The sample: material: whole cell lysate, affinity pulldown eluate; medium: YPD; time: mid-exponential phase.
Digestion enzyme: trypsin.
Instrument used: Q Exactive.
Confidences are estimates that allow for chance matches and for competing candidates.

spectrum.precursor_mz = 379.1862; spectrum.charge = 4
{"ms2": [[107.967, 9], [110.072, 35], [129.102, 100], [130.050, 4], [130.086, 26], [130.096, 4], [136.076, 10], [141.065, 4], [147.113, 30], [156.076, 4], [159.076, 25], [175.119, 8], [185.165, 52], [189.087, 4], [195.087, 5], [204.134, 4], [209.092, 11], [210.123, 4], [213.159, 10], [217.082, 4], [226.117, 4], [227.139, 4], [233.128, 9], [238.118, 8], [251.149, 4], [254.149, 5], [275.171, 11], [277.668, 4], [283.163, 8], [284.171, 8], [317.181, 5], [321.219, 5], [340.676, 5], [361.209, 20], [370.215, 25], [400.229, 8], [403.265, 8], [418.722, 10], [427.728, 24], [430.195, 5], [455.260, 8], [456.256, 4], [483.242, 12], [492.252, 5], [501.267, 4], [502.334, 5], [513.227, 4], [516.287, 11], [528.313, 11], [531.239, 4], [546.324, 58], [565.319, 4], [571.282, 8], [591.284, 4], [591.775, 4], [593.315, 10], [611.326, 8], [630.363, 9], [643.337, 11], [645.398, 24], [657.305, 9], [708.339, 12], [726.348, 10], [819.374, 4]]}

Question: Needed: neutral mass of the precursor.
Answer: Using (m/z − 1.00728) × 4, the mass is 1512.716 Da.

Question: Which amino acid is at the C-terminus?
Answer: K, lysine.

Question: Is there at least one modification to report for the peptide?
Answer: No reportable modification.

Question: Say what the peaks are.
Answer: 147.113 is y1 +K, 284.171 is y2 +H, 370.215 is y6++, 427.728 is y7++ +D, 492.252 is y8++ +E, 430.195 is b4, 531.239 is b5 +T, 129.102 is y1-H2O, 130.086 is y1-NH3, 361.209 is y6-H2O++, 418.722 is y7-H2O++, 483.242 is y8-H2O++, 591.284 is y10-H2O++, 591.775 is y10-NH3++, 513.227 is b5-H2O, 159.076 is a2, 456.256 is internal-LRGE, 110.072 is imm(H)

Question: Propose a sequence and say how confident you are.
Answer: DAKDTEDLRGEHK [0.99]

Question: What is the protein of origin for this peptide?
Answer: Trafficking protein particle complex III-specific subunit 85 (TRS85, P46944), residues 588 to 600.

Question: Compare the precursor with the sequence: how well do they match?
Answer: Calculated m/z: 379.1865; error: -0.8 ppm.

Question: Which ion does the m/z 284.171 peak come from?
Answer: The annotation at m/z 284.171 is y2, which stands for the last 2 residues (HK), charge 1+.